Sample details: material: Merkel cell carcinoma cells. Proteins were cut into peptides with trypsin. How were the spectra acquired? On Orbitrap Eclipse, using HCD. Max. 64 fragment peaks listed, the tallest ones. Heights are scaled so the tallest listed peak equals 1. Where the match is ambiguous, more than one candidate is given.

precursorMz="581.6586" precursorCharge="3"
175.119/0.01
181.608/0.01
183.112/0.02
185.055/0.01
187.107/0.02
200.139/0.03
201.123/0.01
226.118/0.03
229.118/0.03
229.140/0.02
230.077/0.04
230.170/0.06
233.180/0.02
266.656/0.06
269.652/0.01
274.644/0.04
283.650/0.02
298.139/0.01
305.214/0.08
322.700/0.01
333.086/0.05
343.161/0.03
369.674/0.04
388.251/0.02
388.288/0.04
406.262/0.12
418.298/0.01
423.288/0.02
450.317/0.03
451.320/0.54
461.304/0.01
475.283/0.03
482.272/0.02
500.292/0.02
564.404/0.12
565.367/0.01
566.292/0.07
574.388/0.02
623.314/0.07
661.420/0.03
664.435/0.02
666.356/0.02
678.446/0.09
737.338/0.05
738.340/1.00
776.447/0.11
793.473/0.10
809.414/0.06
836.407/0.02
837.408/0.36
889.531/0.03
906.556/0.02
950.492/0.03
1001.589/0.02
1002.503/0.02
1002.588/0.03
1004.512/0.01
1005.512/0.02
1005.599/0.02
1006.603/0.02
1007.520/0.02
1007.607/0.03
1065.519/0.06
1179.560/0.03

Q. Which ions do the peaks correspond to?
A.
mz,ion
451.320,y1
564.404,y2
678.446,y3
793.473,y4
906.556,y5
406.262,b1
566.292,b2
623.314,b3
738.340,b4
837.408,b5
950.492,b6
1065.519,b7
1179.560,b8
661.420,y3-NH3
776.447,y4-NH3
889.531,y5-NH3
809.414,a5
201.123,internal LD-CO
229.118,internal LD
230.077,internal DN
333.086,internal C[+57.0215]GD
343.161,internal LDN
305.214,cleaved tag

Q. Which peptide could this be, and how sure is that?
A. [+304.2071]-TC[+57.0215]GDVLDNLK[+304.2071]
Est. probability: 99%